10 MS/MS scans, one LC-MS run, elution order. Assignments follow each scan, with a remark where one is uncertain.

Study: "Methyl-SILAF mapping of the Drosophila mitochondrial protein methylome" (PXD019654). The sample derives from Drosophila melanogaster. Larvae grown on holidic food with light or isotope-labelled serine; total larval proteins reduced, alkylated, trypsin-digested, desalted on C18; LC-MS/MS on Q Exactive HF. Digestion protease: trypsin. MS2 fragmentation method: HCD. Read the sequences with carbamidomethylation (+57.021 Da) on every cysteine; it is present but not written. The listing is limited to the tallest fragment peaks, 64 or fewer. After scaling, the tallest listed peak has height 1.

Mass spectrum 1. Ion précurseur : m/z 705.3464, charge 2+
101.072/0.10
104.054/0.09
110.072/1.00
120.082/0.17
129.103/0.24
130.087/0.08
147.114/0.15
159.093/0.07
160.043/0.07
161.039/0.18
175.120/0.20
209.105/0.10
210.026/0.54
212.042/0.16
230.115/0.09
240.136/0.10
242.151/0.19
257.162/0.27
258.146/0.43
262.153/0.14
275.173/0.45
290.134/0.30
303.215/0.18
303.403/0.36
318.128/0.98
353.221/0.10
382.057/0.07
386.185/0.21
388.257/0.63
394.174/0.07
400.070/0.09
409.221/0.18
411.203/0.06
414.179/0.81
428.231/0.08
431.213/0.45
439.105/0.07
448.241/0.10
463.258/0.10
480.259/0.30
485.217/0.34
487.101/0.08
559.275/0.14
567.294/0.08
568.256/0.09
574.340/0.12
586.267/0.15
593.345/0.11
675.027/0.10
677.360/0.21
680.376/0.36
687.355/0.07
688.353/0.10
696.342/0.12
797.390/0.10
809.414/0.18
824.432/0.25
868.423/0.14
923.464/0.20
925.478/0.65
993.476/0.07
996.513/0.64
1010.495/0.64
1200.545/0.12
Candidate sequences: {"[Formyl]-TFHATFSTADRK": "good"}
Peak assignments:
- y1, 147.114
- y2, 303.215
- y6, 677.360
- y7, 824.432
- y8, 925.478
- y9, 996.513
- y10(2+), 567.294
- b3, 414.179
- b4, 485.217
- b5, 586.267
- y1-H2O, 129.103
- y1-NH3, 130.087
- b5-H2O, 568.256
- a3, 386.185
- p-H2O(2+), 696.342
- imm H, 110.072
- imm F, 120.082

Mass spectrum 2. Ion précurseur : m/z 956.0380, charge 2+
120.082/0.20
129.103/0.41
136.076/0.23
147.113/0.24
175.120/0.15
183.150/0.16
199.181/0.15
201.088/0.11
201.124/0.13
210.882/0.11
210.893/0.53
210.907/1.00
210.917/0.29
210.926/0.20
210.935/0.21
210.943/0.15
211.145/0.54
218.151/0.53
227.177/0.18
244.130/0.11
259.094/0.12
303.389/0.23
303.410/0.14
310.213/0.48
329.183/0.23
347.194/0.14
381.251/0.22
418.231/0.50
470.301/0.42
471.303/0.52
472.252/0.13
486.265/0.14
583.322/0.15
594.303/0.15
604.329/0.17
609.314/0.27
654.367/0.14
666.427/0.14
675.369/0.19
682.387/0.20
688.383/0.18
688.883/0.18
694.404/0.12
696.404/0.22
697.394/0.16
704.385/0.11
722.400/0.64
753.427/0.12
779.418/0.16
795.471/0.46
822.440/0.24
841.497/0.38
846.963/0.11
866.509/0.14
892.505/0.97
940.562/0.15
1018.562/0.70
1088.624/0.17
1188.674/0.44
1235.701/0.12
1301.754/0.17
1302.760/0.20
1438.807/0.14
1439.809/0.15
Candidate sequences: {"KGGTQHLGLPVFASVAEAK with an M+1 precursor": "firm"}
Peak assignments:
- y1, 147.113
- y2, 218.151
- y3, 347.194
- y4, 418.231
- y6, 604.329
- y7, 675.369
- y8, 822.440
- y10, 1018.562
- y12, 1188.674
- y13, 1301.754
- y14, 1438.807
- b5, 472.252
- b6, 609.314
- b7, 722.400
- b8, 779.418
- b9, 892.505
- b11, 1088.624
- b12, 1235.701
- b14(2+), 697.394
- b17(2+), 846.963
- y1-H2O, 129.103
- y2-NH3, 201.124
- y3-H2O, 329.183
- b7-H2O, 704.385
- b14-H2O(2+), 688.383
- b14-NH3(2+), 688.883
- a7, 694.404
- int(LP-CO), 183.150
- int(AE), 201.088
- int(LP), 211.145
- int(LPV), 310.213
- int(LGLP), 381.251
- imm F, 120.082
- y13 M+1, 1302.760
- y14 M+1, 1439.809

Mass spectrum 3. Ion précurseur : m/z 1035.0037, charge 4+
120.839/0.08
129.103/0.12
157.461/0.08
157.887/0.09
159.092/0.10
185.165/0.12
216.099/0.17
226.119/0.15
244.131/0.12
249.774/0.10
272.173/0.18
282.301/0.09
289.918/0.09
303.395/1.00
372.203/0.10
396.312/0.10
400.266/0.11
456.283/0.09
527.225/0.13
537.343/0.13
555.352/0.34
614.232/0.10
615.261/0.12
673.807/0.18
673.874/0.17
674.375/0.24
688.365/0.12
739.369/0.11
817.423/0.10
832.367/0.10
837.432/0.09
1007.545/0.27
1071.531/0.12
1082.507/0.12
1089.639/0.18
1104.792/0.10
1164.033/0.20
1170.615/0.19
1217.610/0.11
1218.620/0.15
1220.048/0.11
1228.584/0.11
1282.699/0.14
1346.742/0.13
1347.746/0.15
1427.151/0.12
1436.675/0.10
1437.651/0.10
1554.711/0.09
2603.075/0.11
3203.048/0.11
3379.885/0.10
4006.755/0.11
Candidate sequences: {"VLDKVPSSVEDLPDWQYDGSSTYQAHGENSDTTLKPR with an M+2 precursor": "tentative"}
Peak assignments:
- y2, 272.173
- y3, 400.266
- y11, 1217.610
- y20(2+), 1082.507
- y21(2+), 1164.033
- y25(2+), 1427.151
- b4, 456.283
- b5, 555.352
- b12, 1282.699
- b5-H2O, 537.343
- b14-NH3(2+), 739.369
- a2, 185.165
- int(PDWQ), 527.225
- int(PSSVED), 615.261
- imm W, 159.092
- y11 M+1, 1218.620

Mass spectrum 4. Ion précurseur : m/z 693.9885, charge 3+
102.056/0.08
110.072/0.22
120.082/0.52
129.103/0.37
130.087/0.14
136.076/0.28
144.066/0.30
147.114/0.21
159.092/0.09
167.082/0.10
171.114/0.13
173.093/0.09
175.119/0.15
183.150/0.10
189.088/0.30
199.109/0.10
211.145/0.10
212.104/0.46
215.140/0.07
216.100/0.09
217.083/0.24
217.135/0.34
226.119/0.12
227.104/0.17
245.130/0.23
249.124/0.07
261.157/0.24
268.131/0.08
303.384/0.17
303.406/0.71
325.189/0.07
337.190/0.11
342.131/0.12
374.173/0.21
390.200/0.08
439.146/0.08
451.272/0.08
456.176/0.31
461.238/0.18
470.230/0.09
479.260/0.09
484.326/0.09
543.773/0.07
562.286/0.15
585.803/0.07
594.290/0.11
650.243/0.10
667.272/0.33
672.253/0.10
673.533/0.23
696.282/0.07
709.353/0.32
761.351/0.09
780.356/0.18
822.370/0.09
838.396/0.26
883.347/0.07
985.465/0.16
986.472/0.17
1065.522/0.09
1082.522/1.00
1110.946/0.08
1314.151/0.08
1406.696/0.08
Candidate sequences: {"DTPEDNPNIPFEFTAENK with an M+2 precursor": "firm"}
Peak assignments:
- y1, 147.114
- y2, 261.157
- y3, 390.200
- y4, 461.238
- y5, 562.286
- y6, 709.353
- y7, 838.396
- y8, 985.465
- y9, 1082.522
- y12, 1406.696
- b2, 217.083
- b6, 672.253
- b8, 883.347
- y1-H2O, 129.103
- y1-NH3, 130.087
- a2, 189.088
- int(PNI), 325.189
- int(PED), 342.131
- int(PFE), 374.173
- int(PEDN), 456.176
- int(PEDNPN), 667.272
- imm E, 102.056
- imm F, 120.082
- y8 M+1, 986.472

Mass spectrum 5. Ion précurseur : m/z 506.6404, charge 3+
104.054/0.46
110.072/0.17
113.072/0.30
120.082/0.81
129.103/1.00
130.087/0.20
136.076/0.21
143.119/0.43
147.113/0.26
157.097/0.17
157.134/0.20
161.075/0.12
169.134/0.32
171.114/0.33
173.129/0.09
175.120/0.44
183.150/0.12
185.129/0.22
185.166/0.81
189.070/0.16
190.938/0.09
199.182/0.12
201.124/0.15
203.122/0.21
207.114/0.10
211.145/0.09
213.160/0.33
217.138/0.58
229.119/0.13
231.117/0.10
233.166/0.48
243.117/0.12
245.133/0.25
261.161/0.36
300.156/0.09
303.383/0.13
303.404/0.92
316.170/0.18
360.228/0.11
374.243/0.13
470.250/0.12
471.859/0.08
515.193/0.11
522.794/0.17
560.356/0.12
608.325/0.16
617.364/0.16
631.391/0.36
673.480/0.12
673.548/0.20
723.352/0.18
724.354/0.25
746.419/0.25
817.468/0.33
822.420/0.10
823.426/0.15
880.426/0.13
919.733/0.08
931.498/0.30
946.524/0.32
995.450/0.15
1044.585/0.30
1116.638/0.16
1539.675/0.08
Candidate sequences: {"VLFLLNADAGKVTR with an M+1 precursor": "good"}
Peak assignments:
- y1, 175.120
- y5, 560.356
- y6, 631.391
- y7, 746.419
- y9, 931.498
- y10, 1044.585
- y10(2+), 522.794
- b2, 213.160
- b3, 360.228
- a2, 185.166
- int(LFL), 374.243
- imm F, 120.082

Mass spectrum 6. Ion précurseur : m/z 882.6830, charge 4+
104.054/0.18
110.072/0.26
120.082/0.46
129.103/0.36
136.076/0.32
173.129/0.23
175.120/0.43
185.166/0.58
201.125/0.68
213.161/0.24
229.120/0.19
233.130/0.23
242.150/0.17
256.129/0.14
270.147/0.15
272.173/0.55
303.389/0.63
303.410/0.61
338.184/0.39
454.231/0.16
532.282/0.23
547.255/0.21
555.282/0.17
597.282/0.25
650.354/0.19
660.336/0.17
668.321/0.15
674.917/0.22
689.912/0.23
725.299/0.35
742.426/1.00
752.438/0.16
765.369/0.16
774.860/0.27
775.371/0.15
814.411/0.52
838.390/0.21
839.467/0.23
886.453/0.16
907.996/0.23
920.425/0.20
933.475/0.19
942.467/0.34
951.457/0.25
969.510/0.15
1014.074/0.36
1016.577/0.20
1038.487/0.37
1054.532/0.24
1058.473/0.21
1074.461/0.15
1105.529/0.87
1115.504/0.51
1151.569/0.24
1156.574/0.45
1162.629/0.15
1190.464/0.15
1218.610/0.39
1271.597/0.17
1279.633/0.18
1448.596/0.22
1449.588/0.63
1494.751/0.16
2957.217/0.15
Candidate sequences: {"SQMHLASTMAGVGFGNAGVHLCHGLSYPISGNVR with an M+2 precursor": "good"}
Peak assignments:
- y1, 175.120
- y5, 532.282
- y7, 742.426
- y11, 1162.629
- y12(2+), 650.354
- y17(2+), 933.475
- y20(2+), 1054.532
- y22(2+), 1156.574
- b5, 597.282
- b6, 668.321
- b10, 1058.473
- b11, 1115.504
- b13, 1271.597
- b8-H2O, 838.390
- imm M, 104.054
- imm H, 110.072
- imm F, 120.082
- imm Y, 136.076

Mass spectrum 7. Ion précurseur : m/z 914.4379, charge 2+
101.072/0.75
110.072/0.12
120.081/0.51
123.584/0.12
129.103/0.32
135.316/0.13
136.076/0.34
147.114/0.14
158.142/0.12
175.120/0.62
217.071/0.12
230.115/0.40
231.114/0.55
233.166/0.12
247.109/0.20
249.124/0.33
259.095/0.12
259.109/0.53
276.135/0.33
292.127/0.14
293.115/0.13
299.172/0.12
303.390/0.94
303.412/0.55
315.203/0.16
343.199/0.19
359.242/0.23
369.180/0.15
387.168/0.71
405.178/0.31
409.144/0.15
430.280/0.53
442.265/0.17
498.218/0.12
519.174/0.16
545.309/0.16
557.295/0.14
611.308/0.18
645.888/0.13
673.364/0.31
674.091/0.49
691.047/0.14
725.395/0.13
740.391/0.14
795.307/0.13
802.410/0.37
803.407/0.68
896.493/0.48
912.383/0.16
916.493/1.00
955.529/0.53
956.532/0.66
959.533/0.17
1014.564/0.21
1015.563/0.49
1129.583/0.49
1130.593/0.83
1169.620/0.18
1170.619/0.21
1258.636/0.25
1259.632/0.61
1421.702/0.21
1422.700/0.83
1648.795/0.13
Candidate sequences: {"EFQYEDVLEQDAALR with an M+2 precursor": "firm"}
Peak assignments:
- y1, 175.120
- y3, 359.242
- y4, 430.280
- y5, 545.309
- y6, 673.364
- y7, 802.410
- y9, 1014.564
- y10, 1129.583
- y11, 1258.636
- y12, 1421.702
- b3, 405.178
- b2-H2O, 259.109
- b3-H2O, 387.168
- a2, 249.124
- imm Q, 101.072
- imm F, 120.081
- imm Y, 136.076
- y7 M+1, 803.407
- y9 M+1, 1015.563
- y10 M+1, 1130.593
- y11 M+1, 1259.632
- y12 M+1, 1422.700

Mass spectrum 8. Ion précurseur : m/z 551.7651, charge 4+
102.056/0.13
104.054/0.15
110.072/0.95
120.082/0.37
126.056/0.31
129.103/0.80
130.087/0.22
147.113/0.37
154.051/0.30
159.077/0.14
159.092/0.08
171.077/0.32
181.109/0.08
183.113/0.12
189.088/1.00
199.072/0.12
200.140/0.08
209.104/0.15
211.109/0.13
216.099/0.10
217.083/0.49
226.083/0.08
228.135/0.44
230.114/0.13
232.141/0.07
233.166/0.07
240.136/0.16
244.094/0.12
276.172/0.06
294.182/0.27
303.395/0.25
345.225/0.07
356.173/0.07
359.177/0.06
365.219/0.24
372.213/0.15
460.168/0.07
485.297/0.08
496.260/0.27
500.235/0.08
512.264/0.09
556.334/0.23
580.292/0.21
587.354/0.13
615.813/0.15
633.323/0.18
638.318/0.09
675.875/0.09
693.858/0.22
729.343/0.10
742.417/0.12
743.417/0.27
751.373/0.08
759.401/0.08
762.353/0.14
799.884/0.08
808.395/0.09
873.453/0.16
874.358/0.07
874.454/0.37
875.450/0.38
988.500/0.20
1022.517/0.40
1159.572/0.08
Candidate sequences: {"SENEKNN[Deamidated]GVAHFLEHMAFK with an M+1 precursor": "good"}
Peak assignments:
- y1, 147.113
- y2, 294.182
- y3, 365.219
- y3(2+), 183.113
- y4, 496.260
- y5, 633.323
- y7, 875.450
- y8, 1022.517
- y9, 1159.572
- y9(2+), 580.292
- y10(2+), 615.813
- y12(2+), 693.858
- y13(2+), 751.373
- y14(2+), 808.395
- b2, 217.083
- b4, 460.168
- b8, 874.358
- y1-H2O, 129.103
- y1-NH3, 130.087
- y2-H2O, 276.172
- y14-NH3(2+), 799.884
- b2-H2O, 199.072
- a2, 189.088
- int(AH-CO), 181.109
- int(AH), 209.104
- int(EN-CO), 216.099
- int(EN-H2O), 226.083
- int(GVA), 228.135
- int(EN), 244.094
- int(AHF), 356.173
- imm E, 102.056
- imm M, 104.054
- imm H, 110.072
- imm F, 120.082

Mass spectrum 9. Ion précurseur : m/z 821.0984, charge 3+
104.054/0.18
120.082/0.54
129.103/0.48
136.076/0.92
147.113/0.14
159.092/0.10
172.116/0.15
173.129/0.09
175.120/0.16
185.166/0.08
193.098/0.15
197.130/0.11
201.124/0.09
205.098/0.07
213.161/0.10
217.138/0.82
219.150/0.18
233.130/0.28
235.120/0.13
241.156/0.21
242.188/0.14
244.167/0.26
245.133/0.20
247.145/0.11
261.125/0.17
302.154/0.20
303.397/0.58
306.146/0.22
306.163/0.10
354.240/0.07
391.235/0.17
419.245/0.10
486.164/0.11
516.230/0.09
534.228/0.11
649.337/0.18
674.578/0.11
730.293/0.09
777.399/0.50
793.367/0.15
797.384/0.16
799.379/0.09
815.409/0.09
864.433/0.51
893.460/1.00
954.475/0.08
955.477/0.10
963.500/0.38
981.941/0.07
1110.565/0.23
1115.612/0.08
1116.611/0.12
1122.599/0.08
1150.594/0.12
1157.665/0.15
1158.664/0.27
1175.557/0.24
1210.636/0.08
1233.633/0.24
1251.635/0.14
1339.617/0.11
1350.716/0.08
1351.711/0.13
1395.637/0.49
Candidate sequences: {"AAYLTYRDPVTVFVSPGMTFPK with an M+1 precursor": "firm"}
Peak assignments:
- y1, 147.113
- y2, 244.167
- y3, 391.235
- y7, 777.399
- y8, 864.433
- y9, 963.500
- y10, 1110.565
- b3, 306.146
- b8, 954.475
- b10, 1150.594
- b11, 1251.635
- b12, 1350.716
- y1-H2O, 129.103
- b11-H2O, 1233.633
- a10, 1122.599
- imm M, 104.054
- imm F, 120.082
- imm Y, 136.076
- b8 M+1, 955.477
- b12 M+1, 1351.711

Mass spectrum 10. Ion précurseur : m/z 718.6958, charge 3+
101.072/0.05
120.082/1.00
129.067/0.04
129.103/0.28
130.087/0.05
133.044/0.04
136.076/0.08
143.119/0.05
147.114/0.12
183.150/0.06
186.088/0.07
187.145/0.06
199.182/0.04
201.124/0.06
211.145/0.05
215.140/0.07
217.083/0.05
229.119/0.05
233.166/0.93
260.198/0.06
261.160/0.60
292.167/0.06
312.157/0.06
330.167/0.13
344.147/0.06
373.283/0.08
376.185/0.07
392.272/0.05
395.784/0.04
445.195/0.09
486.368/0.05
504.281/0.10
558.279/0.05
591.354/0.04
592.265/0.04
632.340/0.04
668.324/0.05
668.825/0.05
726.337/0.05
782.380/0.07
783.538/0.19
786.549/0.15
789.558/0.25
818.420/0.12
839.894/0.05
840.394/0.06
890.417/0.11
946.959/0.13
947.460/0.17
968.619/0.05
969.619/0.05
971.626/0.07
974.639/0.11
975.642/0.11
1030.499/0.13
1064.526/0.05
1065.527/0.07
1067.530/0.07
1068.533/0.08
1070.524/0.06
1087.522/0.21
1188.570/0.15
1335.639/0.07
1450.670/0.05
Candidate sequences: {"FLLTDLDFTGPDWQKDNK with an M+1 precursor": "firm"}
Peak assignments:
- y1, 147.114
- y3, 376.185
- y4, 504.281
- y5, 632.340
- y8, 1030.499
- y9, 1087.522
- y10, 1188.570
- y11(2+), 668.324
- y12, 1450.670
- y13(2+), 782.380
- y14(2+), 839.894
- y15(2+), 890.417
- b2, 261.160
- b16(2+), 946.959
- y1-H2O, 129.103
- y1-NH3, 130.087
- a2, 233.166
- int(LT-CO), 187.145
- int(DL-CO), 201.124
- int(LT), 215.140
- int(TD), 217.083
- int(DL), 229.119
- int(LTD-H2O), 312.157
- int(LTD), 330.167
- int(DLD), 344.147
- int(TDLD), 445.195
- imm Q, 101.072
- imm F, 120.082
- y11(2+) M+1, 668.825
- y14(2+) M+1, 840.394
- b16(2+) M+1, 947.460